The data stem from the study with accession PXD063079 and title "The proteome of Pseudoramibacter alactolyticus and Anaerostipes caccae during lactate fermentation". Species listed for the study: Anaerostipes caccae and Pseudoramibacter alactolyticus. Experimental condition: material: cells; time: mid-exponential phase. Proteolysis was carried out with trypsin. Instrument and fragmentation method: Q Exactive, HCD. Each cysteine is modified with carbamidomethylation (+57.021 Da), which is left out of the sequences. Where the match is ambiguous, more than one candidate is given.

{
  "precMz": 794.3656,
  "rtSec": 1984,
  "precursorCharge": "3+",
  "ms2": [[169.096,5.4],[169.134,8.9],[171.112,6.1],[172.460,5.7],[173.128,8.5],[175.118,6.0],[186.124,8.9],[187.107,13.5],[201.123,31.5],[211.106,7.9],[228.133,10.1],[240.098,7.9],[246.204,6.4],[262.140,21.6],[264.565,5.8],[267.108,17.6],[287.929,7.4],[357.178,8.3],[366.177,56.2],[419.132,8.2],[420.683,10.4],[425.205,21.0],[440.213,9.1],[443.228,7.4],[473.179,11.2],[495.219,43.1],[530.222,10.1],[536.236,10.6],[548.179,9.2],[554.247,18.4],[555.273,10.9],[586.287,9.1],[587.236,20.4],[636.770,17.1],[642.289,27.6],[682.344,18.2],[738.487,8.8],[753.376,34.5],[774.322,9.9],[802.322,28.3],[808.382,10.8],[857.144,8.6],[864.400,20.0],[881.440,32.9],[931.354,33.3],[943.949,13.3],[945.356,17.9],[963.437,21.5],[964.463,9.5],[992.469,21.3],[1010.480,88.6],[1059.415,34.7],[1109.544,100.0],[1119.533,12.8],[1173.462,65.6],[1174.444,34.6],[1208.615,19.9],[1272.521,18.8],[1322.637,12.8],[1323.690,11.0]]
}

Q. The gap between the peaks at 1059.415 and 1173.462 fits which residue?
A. The gap is 114.047, which matches asparagine (N), residue mass 114.043.

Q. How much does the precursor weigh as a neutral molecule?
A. Result 2380.075 Da; calc: (m/z − 1.00728) × 3.

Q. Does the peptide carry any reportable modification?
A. No, none.

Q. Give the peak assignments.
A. 262.14: y2; 425.21: y3; 554.25: y4; 682.34: y5; 753.38: y6; 881.44: y7; 1010.48: y8; 1109.54: y9; 555.27: y9++; 1208.62: y10; 1322.64: y11; 943.95: y15++; 366.18: b3; 495.22: b4; 642.29: b5; 802.32: b6; 931.35: b7; 1059.42: b8; 530.22: b8++; 1173.46: b9; 587.24: b9++; 1272.52: b10; 636.77: b10++; 536.24: y4-H2O; 864.40: y7-NH3; 992.47: y8-H2O; 211.11: b2-H2O; 201.12: a2; 774.32: a6; 267.11: internal HE; 357.18: internal VEQ

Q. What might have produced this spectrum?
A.
#1 DIHEFCEQNVVEQAKEYDK (0.99)

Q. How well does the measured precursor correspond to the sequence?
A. A theoretical m/z of 794.3620 puts the error at +4.5 ppm.

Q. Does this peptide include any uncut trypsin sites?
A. Yes, 1: after K15.

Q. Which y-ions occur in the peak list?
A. y2, y3, y4, y5, y6, y7, y8, y9, y10, y11 and y15.

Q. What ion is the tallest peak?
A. m/z 1109.544 = y9; the last 9 residues (VEQAKEYDK), charge 1+.